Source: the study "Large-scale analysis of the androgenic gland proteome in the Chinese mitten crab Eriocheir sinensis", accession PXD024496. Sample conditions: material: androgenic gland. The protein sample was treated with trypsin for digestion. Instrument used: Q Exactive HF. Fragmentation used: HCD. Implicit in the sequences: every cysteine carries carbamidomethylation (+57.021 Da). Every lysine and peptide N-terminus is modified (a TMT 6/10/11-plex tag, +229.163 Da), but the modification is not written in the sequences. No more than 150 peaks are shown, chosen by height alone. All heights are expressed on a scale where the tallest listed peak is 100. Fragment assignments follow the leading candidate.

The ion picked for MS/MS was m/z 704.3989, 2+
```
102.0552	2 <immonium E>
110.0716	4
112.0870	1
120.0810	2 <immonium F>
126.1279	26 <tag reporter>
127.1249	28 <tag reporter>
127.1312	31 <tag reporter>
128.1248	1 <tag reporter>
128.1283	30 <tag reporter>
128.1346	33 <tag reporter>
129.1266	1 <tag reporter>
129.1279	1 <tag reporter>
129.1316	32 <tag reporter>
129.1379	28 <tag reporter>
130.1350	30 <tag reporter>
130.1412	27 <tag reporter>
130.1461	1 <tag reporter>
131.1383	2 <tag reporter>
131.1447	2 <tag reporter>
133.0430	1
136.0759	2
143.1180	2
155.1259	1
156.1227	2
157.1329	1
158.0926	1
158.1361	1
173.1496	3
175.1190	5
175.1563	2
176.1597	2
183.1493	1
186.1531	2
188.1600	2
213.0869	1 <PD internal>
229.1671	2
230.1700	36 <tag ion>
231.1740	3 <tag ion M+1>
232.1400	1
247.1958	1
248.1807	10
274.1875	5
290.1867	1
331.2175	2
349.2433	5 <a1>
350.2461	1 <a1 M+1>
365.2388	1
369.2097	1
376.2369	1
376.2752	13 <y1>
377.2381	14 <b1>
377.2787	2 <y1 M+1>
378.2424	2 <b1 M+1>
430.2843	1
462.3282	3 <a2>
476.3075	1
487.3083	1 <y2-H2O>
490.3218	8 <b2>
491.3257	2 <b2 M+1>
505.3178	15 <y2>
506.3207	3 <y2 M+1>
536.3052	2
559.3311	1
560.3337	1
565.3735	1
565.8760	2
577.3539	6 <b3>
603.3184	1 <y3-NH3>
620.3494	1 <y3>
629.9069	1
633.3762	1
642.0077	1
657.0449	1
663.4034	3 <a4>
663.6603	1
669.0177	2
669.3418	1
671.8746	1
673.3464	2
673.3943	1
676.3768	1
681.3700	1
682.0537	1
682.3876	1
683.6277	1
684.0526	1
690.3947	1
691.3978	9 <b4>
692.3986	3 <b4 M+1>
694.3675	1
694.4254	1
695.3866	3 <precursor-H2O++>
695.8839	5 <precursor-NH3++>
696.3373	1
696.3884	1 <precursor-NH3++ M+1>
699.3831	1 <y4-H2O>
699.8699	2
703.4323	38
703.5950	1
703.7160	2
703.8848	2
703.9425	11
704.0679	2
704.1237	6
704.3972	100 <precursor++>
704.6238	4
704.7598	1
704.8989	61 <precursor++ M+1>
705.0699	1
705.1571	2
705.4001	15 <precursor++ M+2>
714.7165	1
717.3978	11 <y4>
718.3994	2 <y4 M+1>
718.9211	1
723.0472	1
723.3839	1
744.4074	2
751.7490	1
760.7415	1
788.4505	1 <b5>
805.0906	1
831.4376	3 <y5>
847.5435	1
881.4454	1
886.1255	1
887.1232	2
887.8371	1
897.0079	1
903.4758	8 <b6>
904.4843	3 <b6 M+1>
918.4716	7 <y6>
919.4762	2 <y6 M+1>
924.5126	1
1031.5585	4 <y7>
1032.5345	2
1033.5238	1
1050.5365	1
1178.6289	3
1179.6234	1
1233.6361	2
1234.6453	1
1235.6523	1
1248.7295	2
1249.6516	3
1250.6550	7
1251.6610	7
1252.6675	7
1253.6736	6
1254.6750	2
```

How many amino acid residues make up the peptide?
Peptide length = 8 residues.

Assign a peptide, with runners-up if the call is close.
FISNPDEK - 99%

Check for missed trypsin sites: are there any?
No site was missed.

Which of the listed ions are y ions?
y1, y2, y3, y4, y5, y6 and y7.

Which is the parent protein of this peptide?
Sarcoplasmic calcium-binding protein variant c (SCPc, A0A0B5JJZ2), residues 172 to 179 (shared; other genes: 2).